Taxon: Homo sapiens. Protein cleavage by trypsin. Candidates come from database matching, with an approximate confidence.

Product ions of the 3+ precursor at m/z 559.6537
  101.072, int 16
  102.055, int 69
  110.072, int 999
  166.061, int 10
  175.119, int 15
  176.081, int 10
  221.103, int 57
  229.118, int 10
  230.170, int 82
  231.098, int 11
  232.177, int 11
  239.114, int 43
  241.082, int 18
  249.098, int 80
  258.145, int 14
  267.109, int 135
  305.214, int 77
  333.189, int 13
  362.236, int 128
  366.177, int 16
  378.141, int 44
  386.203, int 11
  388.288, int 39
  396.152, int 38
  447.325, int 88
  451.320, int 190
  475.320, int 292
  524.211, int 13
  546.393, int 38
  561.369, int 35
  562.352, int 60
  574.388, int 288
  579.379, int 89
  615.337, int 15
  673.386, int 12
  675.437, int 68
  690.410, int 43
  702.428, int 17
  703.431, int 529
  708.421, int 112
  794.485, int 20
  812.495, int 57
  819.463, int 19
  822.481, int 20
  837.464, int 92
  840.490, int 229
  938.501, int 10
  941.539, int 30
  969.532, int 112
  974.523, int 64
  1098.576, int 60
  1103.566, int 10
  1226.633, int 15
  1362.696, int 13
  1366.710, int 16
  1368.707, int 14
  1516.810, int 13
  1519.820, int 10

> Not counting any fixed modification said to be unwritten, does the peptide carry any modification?
Yes, the peptide has a TMTpro tag on the N-terminus and a TMTpro tag on K9.

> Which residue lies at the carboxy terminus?
Lysine, K.

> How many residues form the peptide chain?
9 amino acid residues.

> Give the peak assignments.
* 110.072 = imm(H)
* 703.431 = b4
* 475.320 = b2
* 574.388 = b3
* 840.490 = b5
* 451.320 = y1
* 267.109 = EH internal
* 362.236 = b1
* 708.421 = y3
* 969.532 = b6
* 837.464 = y4
* 579.379 = y2
* 447.325 = a2
* 249.098 = EH-H2O internal
* 305.214 = tag ion
* 102.055 = imm(E)
* 675.437 = a4
* 974.523 = y5
* 1098.576 = b7
* 562.352 = y2-NH3
* 812.495 = a5
* 378.141 = EHE-H2O internal
* 239.114 = EH-CO internal
* 690.410 = y3-H2O
* 546.393 = a3
* 396.152 = EHE internal
* 561.369 = y2-H2O
* 941.539 = a6
* 822.481 = b5-H2O
* 366.177 = VEH internal
* 101.072 = imm(Q)
* 1226.633 = b8
* 524.211 = HEEQ internal
* 1103.566 = y6
* 229.118 = VE internal

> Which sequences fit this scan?
* (tmtpro)-GIVEHEEQK(tmtpro) 99%

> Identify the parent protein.
Splicing factor C9orf78 (C9orf78, Q9NZ63), residues 128 to 136.

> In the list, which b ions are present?
b1, b2, b3, b4, b5, b6, b7 and b8.

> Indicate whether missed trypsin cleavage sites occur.
None present.